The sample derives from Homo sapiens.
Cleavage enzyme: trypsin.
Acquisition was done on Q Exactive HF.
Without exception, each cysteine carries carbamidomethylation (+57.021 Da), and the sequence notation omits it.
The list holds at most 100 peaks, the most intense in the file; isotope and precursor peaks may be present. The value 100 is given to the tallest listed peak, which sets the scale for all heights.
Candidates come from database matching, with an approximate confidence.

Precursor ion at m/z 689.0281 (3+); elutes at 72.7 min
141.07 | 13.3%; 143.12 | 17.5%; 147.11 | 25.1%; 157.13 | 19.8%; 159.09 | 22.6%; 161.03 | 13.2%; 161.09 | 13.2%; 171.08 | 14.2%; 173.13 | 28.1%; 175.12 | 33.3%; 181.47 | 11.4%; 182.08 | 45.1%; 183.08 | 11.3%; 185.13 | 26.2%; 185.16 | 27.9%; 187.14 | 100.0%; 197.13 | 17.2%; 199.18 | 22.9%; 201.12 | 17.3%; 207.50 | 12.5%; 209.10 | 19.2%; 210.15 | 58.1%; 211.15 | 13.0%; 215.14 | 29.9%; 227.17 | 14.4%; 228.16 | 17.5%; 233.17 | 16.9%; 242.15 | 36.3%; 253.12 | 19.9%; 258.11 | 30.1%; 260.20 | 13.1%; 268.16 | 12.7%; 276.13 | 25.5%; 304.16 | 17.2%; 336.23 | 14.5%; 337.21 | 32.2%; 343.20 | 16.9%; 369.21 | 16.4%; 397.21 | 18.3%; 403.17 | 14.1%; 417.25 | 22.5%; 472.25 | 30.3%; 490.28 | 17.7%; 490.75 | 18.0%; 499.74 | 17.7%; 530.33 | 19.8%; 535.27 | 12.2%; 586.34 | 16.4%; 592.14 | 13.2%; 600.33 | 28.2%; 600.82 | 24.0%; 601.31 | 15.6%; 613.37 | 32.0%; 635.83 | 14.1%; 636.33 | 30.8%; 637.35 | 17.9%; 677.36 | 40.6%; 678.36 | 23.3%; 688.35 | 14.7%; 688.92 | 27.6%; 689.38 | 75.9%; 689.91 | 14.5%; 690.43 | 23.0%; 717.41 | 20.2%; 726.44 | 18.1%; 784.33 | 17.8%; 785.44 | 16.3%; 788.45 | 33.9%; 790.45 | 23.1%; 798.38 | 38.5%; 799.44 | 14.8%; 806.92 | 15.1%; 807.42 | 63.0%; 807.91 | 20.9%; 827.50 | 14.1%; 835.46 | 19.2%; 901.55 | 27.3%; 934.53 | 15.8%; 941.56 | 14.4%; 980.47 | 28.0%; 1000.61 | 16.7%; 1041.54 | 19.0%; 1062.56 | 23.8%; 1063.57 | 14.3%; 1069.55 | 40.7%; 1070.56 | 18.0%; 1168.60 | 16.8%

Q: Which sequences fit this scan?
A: TLQEIFQAENTIM(+15.99)LLER
Probability: 0.99
Also possible: none in contention

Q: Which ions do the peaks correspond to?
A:
- 175.12: y1+
- 187.14: a2+
- 197.13: b2-H2O+
- 215.14: b2+
- 304.16: y2+
- 343.20: b3+
- 417.25: y3+
- 472.25: b4+
- 530.33: y4+
- 613.37: y5-CH4SO+
- 677.36: y5+
- 678.36: y5+ isotope
- 790.45: y6+

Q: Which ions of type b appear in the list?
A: b2, b3 and b4.

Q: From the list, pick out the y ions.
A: y1, y2, y3, y4, y5 and y6.

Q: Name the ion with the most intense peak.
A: Peak at m/z 187.14, assigned a2+: the first 2 residues (TL), charge 1+, minus CO.